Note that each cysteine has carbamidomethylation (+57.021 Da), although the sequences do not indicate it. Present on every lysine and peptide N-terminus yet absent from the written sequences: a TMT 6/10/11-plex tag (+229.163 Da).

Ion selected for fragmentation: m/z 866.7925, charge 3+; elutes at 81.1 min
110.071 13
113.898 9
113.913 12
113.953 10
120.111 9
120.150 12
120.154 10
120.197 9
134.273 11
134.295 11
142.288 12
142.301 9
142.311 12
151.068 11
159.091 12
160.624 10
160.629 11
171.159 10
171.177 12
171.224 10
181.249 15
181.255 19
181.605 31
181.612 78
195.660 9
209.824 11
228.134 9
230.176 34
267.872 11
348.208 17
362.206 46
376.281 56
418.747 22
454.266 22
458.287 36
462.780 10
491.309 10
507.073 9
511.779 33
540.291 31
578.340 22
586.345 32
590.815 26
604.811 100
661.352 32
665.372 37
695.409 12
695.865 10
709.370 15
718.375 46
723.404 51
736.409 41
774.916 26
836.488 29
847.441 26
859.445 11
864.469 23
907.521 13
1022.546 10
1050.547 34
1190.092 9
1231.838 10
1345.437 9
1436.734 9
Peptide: IDQHIADGELNLWQASSDK (prob. 99%)
PTMs: only the fixed ones; Formula: C108[13C]8H182N28[15N]2O37; Monoisotopic mass: 2597.3491 Da; Mass error: +2.5 ppm; Intensity explained: 63%; Bonds covered: 17 of 18; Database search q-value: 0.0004; From protein: L-glyceraldehyde 3-phosphate reductase (gpr, Q8X529); Protein positions: 328-346; Species: Escherichia coli; Precursor neutral mass: 2597.356 Da; Peptide ends: one end was not made by the enzyme
Fragment annotation:
376.281: y1
491.309: y2
578.340: y3
665.372: y4
736.409: y5
864.469: y6
1050.547: y7
458.287: b2
586.345: b3
723.404: b4
362.206: b4++
836.488: b5
418.747: b5++
907.521: b6
454.266: b6++
1022.546: b7
511.779: b7++
540.291: b8++
604.811: b9++
661.352: b10++
718.375: b11++
774.916: b12++
847.441: y6-NH3
709.370: b11-H2O++
859.445: b13-NH3++
695.409: a4
228.134: int. LN
110.071: imm H
159.091: imm W

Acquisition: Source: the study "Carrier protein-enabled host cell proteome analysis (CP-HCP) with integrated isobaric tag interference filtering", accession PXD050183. The sample analysed here came from Escherichia coli. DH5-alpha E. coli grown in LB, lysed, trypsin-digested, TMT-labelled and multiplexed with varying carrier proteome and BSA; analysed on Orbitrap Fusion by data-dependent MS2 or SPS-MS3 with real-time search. Conditions of this sample: strain: DH5-alpha; material: cell lysate digest; medium: LB broth. Digestion: trypsin. Fragmentation was carried out by HCD, with Orbitrap Fusion as the instrument.